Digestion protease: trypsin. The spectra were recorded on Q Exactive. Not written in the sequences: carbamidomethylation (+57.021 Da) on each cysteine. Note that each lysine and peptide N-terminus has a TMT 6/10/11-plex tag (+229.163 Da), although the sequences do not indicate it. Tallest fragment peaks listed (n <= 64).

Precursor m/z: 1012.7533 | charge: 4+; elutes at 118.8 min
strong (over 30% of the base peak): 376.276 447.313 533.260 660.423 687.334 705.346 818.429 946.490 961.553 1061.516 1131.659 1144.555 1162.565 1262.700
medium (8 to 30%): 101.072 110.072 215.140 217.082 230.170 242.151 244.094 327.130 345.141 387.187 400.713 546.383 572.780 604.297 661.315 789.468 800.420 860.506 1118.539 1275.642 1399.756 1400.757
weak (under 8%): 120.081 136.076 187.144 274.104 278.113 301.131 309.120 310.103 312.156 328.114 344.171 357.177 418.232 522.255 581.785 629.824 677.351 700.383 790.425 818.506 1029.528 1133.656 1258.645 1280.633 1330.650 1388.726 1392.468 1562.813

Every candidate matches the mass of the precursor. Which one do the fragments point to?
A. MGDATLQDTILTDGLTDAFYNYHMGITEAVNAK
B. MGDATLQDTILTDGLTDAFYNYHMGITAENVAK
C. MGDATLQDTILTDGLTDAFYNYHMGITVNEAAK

B
In terms of matched b and y ions, the counts are 22 for A, 24 for B and 21 for C.

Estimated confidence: almost certain, 99%
Peaks accounted for: y(1) = 376.276, y(2) = 447.313, y(3) = 546.383, y(4) = 660.423, y(5) = 789.468, y(6) = 860.506, y(7) = 961.553, y(9) = 1131.659, y(10) = 1262.700, y(11) = 1399.756, y(11)++ = 700.383, y(12) = 1562.813, y(16)++ = 1029.528, y(22)++ = 1330.650, b(2) = 418.232, b(3) = 533.260, b(4) = 604.297, b(5) = 705.346, b(6) = 818.429, b(7) = 946.490, b(8) = 1061.516, b(9) = 1162.565, b(10) = 1275.642, b(11) = 1388.726, b(5)-H2O = 687.334, b(6)-H2O = 800.420, b(9)-H2O = 1144.555, a(5) = 677.351, TL-CO internal = 187.144, TL internal = 215.140, DT internal = 217.082, LQ internal = 242.151, QD internal = 244.094, TDG internal = 274.104, YN internal = 278.113, YH internal = 301.131, QDT-H2O internal = 327.130, QDT internal = 345.141, LQD internal = 357.177, LTDG internal = 387.187, imm. Q = 101.072, imm. H = 110.072, imm. F = 120.081, imm. Y = 136.076, whole tag = 230.170, y(11) M+1 = 1400.757